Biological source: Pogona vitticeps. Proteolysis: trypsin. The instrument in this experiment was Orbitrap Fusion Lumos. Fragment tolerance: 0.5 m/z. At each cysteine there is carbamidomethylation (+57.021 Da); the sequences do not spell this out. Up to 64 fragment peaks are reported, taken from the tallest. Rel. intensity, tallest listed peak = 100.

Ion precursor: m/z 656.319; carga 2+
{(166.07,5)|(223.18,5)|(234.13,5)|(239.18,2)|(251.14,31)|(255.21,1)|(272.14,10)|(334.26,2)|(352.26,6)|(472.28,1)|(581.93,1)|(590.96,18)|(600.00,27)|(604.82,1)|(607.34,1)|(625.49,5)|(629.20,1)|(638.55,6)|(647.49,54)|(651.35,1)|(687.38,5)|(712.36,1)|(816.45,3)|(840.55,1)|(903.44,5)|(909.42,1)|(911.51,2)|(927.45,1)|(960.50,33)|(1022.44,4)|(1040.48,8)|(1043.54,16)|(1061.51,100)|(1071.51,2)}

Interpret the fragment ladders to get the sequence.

Converting the precursor at m/z 656.319 (2+) to neutral mass gives 1310.623 Da.

The y series goes from the C-terminus, and its starting value is water plus a proton (19.018):
y2 272.14: +253.12 = a gap (could be P + R, in either order)
y4 472.28: +200.14 = a gap (could be A + E, or L/I + S, or T + V, in either order)
y6 687.38: +215.10 = a gap (could be K/Q + S, or N + T, in either order)
y7 816.45: +129.07 = E
y8 903.44: +86.99 = S
y9 960.50: +57.06 = G
y10 1061.51: +101.01 = T
Last y ion to MH+: 250.12 = a gap (could be H + L/I, or S + Y, in either order)

b series, read from the N-terminus, starting from a proton (1.007):
b2 251.14: +250.13 = a gap (could be H + L/I, or S + Y, in either order)
b3 352.26: +101.12 = T
b 625.49: +273.23 = a gap (could be C(+57.02) + L/I, or S + W, in either order)
b 712.36: +86.87 = S
b 911.51: +199.15 = a gap (could be A + K/Q, in either order)
b 1040.48: +128.97 = E
Last b -> MH+ - H2O (whole peptide): 253.14 = a gap (could be P + R, in either order)

Joining the ladders at b 712.36 and y 472.28: 128.00 = K/Q
Joining the ladders at b 911.51 and y 472.28: 71.15 = A

What the steps support is [gap 250.13]TGSES(K/Q)AE[gap 253.12]; they leave the rest open.

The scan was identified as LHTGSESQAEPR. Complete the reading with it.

The gap of 250.13 is LH, calculated 250.143.
The gap of 253.12 is PR, calculated 253.154.
Whole peptide: calculated 1310.621 Da, measured 1310.623.

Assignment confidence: confident
Assignments: 223.18 (a2), 234.13 (b2-NH3), 251.14 (b2), 272.14 (y2), 334.26 (b3-H2O), 352.26 (b3), 472.28 (y4), 590.96 (y11-H2O 2+), 600.00 (y11 2+), 607.34 (b6-H2O), 625.49 (b6), 647.49 (p-H2O 2+), 687.38 (y6), 712.36 (b7), 816.45 (y7), 903.44 (y8), 911.51 (b9), 960.50 (y9), 1022.44 (b10-H2O), 1040.48 (b10), 1043.54 (y10-H2O), 1061.51 (y10)